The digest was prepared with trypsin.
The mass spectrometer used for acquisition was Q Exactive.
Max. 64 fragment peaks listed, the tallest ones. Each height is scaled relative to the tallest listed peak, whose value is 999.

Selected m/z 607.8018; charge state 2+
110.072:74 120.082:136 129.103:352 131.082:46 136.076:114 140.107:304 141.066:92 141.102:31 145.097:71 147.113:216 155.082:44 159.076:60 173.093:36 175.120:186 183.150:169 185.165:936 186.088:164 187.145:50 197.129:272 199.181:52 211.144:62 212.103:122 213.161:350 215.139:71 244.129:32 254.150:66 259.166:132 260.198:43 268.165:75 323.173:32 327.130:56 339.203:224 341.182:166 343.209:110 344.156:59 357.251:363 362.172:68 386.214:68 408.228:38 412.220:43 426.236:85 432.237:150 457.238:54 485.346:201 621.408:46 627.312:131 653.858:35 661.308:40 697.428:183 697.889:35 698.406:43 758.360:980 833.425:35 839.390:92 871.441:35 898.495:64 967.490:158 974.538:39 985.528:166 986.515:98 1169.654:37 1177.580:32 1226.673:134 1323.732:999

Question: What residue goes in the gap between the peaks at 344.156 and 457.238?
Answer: Here the gap is 113.082, a match for leucine or isoleucine (L/I) with its residue mass of 113.084.

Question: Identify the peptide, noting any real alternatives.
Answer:
- GTANIPNDAWR (confidence 99%)

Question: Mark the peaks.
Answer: 131.082 = a2 | 141.066 = b2-H2O | 159.076 = b2 | 175.120 = y1 | 212.103 = b3-H2O | 327.130 = b4-NH3 | 344.156 = b4 | 432.237 = y3 | 457.238 = b5 | 661.308 = y5 | 758.360 = y6 | 871.441 = y7 | 967.490 = y8-H2O

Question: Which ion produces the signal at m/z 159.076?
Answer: The identity of the m/z 159.076 peak is b2: the first 2 residues (GT), charge 1+.